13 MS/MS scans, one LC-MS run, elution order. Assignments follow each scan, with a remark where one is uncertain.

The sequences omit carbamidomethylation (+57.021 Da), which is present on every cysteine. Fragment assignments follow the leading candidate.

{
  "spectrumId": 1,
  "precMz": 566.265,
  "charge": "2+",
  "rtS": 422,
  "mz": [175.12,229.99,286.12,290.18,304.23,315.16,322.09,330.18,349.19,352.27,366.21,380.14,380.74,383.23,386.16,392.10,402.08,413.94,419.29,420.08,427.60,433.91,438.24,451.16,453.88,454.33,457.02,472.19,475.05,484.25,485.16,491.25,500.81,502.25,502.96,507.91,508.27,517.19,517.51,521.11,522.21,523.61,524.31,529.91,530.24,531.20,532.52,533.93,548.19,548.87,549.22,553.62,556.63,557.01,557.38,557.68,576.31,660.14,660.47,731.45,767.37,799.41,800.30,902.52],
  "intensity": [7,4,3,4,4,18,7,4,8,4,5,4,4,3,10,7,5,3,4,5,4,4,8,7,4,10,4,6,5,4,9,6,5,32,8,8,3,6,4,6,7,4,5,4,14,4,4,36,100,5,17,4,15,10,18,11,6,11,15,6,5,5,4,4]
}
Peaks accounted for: 315.16 [y3+ +PAK] | 386.16 [y4+ +A] | 902.52 [y9+] | 229.99 [b3+ +TGA] | 799.41 [b9-H2O+] | 557.38 [parent-H2O++]
Sequences that fit:
1. TGASDNEAAPAK | 70%

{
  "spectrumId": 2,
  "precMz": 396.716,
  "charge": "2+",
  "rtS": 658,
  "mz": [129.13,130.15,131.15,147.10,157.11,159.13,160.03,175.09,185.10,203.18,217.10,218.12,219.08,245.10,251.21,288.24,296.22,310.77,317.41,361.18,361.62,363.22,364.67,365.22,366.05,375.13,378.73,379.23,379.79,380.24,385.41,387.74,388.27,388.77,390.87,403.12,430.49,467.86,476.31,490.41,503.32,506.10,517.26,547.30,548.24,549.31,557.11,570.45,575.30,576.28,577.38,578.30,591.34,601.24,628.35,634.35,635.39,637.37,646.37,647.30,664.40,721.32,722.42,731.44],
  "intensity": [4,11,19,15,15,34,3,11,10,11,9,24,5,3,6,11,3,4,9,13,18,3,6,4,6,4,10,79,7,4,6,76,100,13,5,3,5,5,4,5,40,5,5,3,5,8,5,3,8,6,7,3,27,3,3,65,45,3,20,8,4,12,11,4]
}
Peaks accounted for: 147.10 [y1+ +K] | 218.12 [y2+ +A] | 577.38 [y5+ +M[+15.9949]LV] | 634.35 [y6+ +G] | 721.32 [y7+ +S] | 361.18 [y7++] | 159.13 [b2+ +AS] | 363.22 [b4+ +GM[+15.9949]] | 476.31 [b5+ +L] | 575.30 [b6+ +V] | 646.37 [b7+ +A] | 129.13 [y1-H2O+] | 130.15 [y1-NH3+] | 628.35 [b7-H2O+] | 131.15 [a2+] | 547.30 [a6+] | 387.74 [parent-H2O++] | 578.30 [y5+ iso1] | 647.30 [b7+ iso1]
Sequences that fit:
1. ASGM[+15.9949]LVAK | 99%
Mods: oxidation on M4

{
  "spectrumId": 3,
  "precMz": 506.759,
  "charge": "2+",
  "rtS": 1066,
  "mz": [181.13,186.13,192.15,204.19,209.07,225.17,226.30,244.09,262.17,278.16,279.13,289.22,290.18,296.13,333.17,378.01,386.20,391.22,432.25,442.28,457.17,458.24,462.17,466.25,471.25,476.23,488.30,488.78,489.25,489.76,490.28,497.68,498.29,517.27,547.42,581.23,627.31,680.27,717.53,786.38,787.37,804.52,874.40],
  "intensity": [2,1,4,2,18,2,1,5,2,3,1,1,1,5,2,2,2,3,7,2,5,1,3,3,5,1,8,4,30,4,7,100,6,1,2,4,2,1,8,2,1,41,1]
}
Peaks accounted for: 262.17 [y2+ +SR] | 333.17 [y3+ +A] | 432.25 [y4+ +V] | 547.42 [y5+ +D] | 717.53 [y7+ +GL] | 804.52 [y8+ +S] | 471.25 [y9++ +H] | 209.07 [b2+ +AH] | 296.13 [b3+ +S] | 466.25 [b5+ +GL] | 581.23 [b6+ +D] | 244.09 [y2-H2O+] | 786.38 [y8-H2O+] | 278.16 [b3-H2O+] | 181.13 [a2+] | 497.68 [parent-H2O++]
Sequences that fit:
1. AHSGLDVASR | 99%
Mods: none

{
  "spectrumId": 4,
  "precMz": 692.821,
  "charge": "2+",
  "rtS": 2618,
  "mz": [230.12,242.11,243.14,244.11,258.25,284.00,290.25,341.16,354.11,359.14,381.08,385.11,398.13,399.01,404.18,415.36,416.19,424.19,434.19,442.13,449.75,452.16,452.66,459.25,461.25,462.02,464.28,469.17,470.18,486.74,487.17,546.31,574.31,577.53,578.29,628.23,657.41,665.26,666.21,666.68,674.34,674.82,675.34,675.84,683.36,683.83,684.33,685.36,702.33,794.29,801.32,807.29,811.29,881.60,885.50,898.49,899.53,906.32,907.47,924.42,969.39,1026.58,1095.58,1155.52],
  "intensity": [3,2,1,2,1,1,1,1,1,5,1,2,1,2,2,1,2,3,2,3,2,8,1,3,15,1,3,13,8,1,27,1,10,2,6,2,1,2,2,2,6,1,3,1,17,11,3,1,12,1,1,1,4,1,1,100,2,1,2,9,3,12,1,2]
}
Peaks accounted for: 461.25 [y4+] | 574.31 [y5+ +L] | 702.33 [y6+ +Q] | 898.49 [y8+ +PV] | 969.39 [y9+ +A] | 1026.58 [y10+ +G] | 578.29 [y11++ +E] | 230.12 [b2+ +ND] | 359.14 [b3+ +E] | 416.19 [b4+ +G] | 487.17 [b5+ +A] | 683.36 [b7+ +PV] | 811.29 [b8+ +Q] | 924.42 [b9+ +L] | 399.01 [b4-NH3+] | 469.17 [b5-H2O+] | 907.47 [b9-NH3+] | 459.25 [a5+] | 683.83 [parent-H2O++] | 899.53 [y8+ iso1]
Sequences that fit:
1. NDEGAPVQLGNDR | 99%
Mods: none

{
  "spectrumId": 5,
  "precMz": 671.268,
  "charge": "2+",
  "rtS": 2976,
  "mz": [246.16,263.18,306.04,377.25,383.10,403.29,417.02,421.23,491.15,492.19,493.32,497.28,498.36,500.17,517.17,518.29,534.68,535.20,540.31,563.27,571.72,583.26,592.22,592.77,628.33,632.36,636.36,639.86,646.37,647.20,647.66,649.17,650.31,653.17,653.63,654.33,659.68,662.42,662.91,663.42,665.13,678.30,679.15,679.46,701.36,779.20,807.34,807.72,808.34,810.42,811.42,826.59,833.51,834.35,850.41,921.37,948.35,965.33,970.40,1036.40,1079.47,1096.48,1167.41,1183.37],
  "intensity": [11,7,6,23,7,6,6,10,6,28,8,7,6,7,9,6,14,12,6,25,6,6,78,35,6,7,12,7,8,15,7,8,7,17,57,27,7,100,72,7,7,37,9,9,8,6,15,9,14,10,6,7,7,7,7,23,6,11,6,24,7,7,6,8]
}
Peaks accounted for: 246.16 [y2+ +AR] | 377.25 [y3+ +M] | 492.19 [y4+ +D] | 563.27 [y5+ +A] | 678.30 [y6+ +D] | 807.34 [y7+ +E] | 921.37 [y8+ +N] | 1036.40 [y9+ +D] | 1183.37 [y10+ +F] | 592.22 [y10++] | 306.04 [b3+ +SAF] | 421.23 [b4+ +D] | 535.20 [b5+ +N] | 779.20 [b7+ +ED] | 850.41 [b8+ +A] | 965.33 [b9+ +D] | 1096.48 [b10+ +M] | 1167.41 [b11+ +A] | 403.29 [b4-H2O+] | 517.17 [b5-H2O+] | 646.37 [b6-H2O+] | 647.20 [b6-NH3+] | 948.35 [b9-NH3+] | 1079.47 [b10-NH3+] | 662.42 [parent-H2O++] | 493.32 [y4+ iso1] | 679.15 [y6+ iso1]
Sequences that fit:
1. SAFDNEDADMAR | 99%
Mods: none

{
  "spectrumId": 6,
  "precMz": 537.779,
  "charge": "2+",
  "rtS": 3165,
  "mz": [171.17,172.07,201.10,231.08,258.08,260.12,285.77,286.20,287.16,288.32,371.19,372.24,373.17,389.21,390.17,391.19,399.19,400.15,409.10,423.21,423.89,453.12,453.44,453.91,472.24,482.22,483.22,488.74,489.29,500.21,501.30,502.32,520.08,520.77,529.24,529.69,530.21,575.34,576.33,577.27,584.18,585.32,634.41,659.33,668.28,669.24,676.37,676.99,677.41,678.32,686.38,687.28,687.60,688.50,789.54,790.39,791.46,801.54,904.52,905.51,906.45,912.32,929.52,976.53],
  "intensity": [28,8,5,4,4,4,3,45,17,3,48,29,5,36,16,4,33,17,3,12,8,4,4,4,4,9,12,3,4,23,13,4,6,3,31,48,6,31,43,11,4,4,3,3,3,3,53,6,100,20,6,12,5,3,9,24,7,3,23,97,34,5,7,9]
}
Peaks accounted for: 389.21 [y3+ +NQK] | 575.34 [y4+ +W] | 676.37 [y5+ +T] | 789.54 [y6+ +I] | 904.52 [y7+ +D] | 171.17 [b2+ +VA] | 286.20 [b3+ +D] | 399.19 [b4+ +I] | 500.21 [b5+ +T] | 686.38 [b6+ +W] | 371.19 [y3-H2O+] | 659.33 [y5-NH3+] | 482.22 [b5-H2O+] | 668.28 [b6-H2O+] | 529.24 [parent-H2O++] | 529.69 [parent-NH3++]
Sequences that fit:
1. VADITWNQK | 99%
Mods: none

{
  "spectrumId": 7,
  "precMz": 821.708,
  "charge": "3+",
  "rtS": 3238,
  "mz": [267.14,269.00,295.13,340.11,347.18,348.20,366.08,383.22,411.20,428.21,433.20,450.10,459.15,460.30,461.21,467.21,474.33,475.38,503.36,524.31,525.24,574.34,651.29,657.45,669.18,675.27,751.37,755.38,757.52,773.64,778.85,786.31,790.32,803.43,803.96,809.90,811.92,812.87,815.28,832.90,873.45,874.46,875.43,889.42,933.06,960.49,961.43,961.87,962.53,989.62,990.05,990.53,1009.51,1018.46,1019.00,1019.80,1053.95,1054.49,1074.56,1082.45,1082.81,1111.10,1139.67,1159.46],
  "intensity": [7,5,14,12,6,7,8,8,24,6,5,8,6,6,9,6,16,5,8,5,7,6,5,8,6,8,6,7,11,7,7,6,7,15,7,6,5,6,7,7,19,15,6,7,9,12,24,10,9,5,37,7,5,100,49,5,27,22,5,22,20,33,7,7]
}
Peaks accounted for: 790.32 [y7+] | 990.53 [y9+ +EA] | 675.27 [y12++ +ETE] | 832.90 [y15++ +VES] | 889.42 [y16++ +L] | 933.06 [y17++ +S] | 961.43 [y18++ +G] | 990.05 [y19++ +G] | 1018.46 [y20++ +G] | 1053.95 [y21++ +A] | 1082.45 [y22++ +G] | 1111.10 [y23++ +G] | 428.21 [b6+] | 340.11 [b5-NH3+] | 411.20 [b6-NH3+] | 467.21 [b7-H2O+] | 524.31 [b8-H2O+] | 525.24 [b8-NH3+] | 669.18 [b10-NH3+]
Sequences that fit:
1. AGNGGAGGGSLVESETEEASSTRPDK | 99%
Mods: none

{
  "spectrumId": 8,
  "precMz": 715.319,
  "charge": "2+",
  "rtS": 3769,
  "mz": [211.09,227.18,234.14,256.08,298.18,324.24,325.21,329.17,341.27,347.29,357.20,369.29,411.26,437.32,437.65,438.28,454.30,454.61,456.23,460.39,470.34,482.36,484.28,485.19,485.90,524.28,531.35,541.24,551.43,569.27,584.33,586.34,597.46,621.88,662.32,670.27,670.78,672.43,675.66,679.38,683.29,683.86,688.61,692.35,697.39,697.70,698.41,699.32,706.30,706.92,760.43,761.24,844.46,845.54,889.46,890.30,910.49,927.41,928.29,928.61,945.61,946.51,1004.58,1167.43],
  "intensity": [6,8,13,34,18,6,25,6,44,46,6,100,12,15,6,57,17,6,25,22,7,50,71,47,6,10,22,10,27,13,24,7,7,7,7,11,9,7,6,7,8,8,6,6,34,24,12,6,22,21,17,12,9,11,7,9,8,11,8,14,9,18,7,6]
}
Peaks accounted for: 760.43 [y6+] | 889.46 [y7+ +E] | 1004.58 [y8+ +D] | 1167.43 [y9+ +Y] | 584.33 [y9++] | 541.24 [b4+] | 670.27 [b5+ +E] | 706.30 [parent-H2O++]
Sequences that fit:
1. YVYDEPM[+15.9949]QVNR | 90%
Mods: oxidation on M7

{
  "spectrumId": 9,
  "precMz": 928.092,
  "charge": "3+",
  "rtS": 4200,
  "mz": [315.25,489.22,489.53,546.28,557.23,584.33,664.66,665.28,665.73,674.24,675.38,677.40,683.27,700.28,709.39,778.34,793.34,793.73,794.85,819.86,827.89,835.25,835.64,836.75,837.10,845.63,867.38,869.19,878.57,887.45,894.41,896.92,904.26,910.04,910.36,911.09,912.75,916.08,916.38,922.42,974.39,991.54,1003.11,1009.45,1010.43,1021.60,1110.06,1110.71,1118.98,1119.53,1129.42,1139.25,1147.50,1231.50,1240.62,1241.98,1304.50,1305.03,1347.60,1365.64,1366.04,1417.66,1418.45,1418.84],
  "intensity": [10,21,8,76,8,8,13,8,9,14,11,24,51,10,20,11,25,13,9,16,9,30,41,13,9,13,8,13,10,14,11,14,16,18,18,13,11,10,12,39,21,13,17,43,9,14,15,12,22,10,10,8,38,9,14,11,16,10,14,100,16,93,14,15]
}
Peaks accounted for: 489.22 [y4+] | 546.28 [y5+ +G] | 677.40 [y6+ +M] | 778.34 [y7+ +T] | 835.64 [y8+ +G] | 922.42 [y9+ +S] | 1009.45 [y10+ +S] | 1365.64 [y14+] | 683.27 [y14++] | 819.86 [y16++ +CL] | 1241.98 [y23++] | 894.41 [b8+] | 1304.50 [b11+ +SYC] | 1417.66 [b12+ +L] | 709.39 [b12++] | 793.34 [b14++ +PA] | 837.10 [b15++ +S] | 887.45 [b16++ +T] | 974.39 [b18++ +SS] | 1003.11 [b19++ +G] | 1118.98 [b21++ +TM] | 1147.50 [b22++ +G] | 1240.62 [b24++ +SV] | 1305.03 [b25++ +Q] | 1347.60 [y14-H2O+] | 827.89 [b15-H2O++] | 878.57 [b16-H2O++] | 1110.06 [b21-H2O++] | 1139.25 [b22-NH3++] | 1231.50 [b24-H2O++] | 836.75 [y8+ iso1] | 1010.43 [y10+ iso1]
Sequences that fit:
1. EAVLHSQESYCLPASTSSGTMGSVQR | 99%
Mods: only the fixed ones

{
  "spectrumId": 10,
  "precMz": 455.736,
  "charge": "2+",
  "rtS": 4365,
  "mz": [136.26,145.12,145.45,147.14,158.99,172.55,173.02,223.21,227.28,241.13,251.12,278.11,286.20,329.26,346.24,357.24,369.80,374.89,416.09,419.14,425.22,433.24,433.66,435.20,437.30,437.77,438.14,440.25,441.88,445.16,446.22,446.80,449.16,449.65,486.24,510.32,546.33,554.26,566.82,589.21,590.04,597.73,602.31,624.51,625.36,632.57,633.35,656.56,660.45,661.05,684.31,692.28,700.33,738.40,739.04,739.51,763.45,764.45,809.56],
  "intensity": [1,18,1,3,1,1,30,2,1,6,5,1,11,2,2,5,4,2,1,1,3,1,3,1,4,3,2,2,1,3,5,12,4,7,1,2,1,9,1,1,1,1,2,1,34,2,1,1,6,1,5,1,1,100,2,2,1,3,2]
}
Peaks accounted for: 147.14 [y1+ +K] | 425.22 [y3+ +FM] | 554.26 [y4+ +E] | 625.36 [y5+ +A] | 738.40 [y6+ +L] | 369.80 [y6++] | 173.02 [b2+ +TA] | 286.20 [b3+ +L] | 357.24 [b4+ +A] | 764.45 [b7+ +EFM] | 145.12 [a2+] | 446.80 [parent-H2O++]
Sequences that fit:
1. TALAEFMK | 99%
Mods: none

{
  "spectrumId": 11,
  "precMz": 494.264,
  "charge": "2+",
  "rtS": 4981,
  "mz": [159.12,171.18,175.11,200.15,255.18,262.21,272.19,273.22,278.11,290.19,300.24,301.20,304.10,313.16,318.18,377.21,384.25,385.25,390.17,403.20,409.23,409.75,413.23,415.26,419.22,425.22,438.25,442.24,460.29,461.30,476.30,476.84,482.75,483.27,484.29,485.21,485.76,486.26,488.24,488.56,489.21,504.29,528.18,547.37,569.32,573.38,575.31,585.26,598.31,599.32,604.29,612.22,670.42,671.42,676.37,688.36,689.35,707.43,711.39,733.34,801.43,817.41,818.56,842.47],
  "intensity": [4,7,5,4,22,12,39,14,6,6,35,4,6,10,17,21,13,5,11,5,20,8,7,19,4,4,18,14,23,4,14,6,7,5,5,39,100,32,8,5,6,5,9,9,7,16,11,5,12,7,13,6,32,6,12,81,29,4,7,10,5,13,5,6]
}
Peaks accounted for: 175.11 [y1+ +R] | 304.10 [y2+ +E] | 403.20 [y3+ +V] | 460.29 [y4+ +G] | 573.38 [y5+ +L] | 688.36 [y6+ +D] | 801.43 [y7+ +L] | 300.24 [b2+ +WL] | 415.26 [b3+ +D] | 528.18 [b4+ +L] | 585.26 [b5+ +G] | 442.24 [y4-H2O+] | 272.19 [a2+] | 485.21 [parent-H2O++] | 461.30 [y4+ iso1] | 689.35 [y6+ iso1]
Sequences that fit:
1. WLDLGVER | 99%
Mods: none

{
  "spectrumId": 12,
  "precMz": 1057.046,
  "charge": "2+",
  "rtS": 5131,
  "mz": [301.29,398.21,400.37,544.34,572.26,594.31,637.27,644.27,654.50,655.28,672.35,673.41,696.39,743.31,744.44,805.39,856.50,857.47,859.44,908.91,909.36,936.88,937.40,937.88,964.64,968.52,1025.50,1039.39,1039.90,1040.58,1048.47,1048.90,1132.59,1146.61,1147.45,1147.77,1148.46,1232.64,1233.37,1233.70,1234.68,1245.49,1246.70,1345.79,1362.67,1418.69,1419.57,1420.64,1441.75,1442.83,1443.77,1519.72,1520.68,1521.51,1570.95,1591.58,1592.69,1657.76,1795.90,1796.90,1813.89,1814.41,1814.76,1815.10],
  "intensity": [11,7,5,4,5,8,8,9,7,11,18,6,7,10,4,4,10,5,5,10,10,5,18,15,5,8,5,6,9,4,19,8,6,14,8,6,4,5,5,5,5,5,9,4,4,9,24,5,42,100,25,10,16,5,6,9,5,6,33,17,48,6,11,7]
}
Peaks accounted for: 301.29 [y3+ +PGK] | 400.37 [y4+ +V] | 572.26 [y6+ +AT] | 1146.61 [y11+] | 1245.49 [y12+ +V] | 1441.75 [y14+ +PV] | 964.64 [y19++] | 544.34 [b6+] | 672.35 [b7+ +Q] | 654.50 [b7-H2O+] | 655.28 [b7-NH3+] | 1795.90 [b18-NH3+] | 644.27 [a7+] | 1048.90 [parent-NH3++] | 673.41 [b7+ iso1] | 1147.45 [y11+ iso1] | 1796.90 [b18-NH3+ iso1]
Sequences that fit:
1. GQSLASQPVVDVQTMATVPGK | 90%
Mods: none

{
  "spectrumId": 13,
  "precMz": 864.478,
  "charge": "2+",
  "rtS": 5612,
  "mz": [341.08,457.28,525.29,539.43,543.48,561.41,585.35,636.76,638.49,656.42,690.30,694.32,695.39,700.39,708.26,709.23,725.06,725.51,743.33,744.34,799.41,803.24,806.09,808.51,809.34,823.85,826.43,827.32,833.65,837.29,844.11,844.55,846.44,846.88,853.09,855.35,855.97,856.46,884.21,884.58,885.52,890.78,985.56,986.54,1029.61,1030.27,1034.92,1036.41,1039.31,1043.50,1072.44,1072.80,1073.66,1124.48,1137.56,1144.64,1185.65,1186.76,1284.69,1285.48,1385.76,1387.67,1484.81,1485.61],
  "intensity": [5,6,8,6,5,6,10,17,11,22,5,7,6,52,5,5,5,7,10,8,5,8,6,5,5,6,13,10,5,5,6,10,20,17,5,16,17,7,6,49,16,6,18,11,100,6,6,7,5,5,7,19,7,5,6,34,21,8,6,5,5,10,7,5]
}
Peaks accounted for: 690.30 [y6+] | 884.58 [y8+ +PP] | 985.56 [y9+ +T] | 1072.80 [y10+ +S] | 1185.65 [y11+ +I] | 1284.69 [y12+ +V] | 1385.76 [y13+ +T] | 1484.81 [y14+ +V] | 543.48 [b6+] | 656.42 [b7+ +I] | 743.33 [b8+ +S] | 844.55 [b9+ +T] | 525.29 [b6-H2O+] | 638.49 [b7-H2O+] | 725.51 [b8-H2O+] | 826.43 [b9-H2O+] | 855.35 [parent-H2O++] | 885.52 [y8+ iso1] | 986.54 [y9+ iso1] | 1073.66 [y10+ iso1] | 1186.76 [y11+ iso1]
Sequences that fit:
1. VGSVTVISTPPLEMAVK | 99%
Mods: none

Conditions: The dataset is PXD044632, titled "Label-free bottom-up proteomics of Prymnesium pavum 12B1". This sample is of Prymnesium parvum origin. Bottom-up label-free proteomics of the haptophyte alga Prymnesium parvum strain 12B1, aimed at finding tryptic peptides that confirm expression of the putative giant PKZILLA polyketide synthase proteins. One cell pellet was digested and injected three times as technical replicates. Lyophilized cells lysed in urea/SDS buffer, sonicated, reduced (DTT), alkylated (IAA), trypsin digested; nanoLC C18 (150 mm) 183-min gradient, Orbitrap Fusion positive mode, data-dependent HCD with ion-trap MS2. Experimental condition: strain: 12B1; material: lyophilized cell pellet; extract: tryptic peptides (urea/SDS lysate). Enzyme used for proteolysis: trypsin. Spectra were acquired by CID fragmentation; the instrument was Orbitrap Fusion. Fragment tolerance: 0.5 m/z.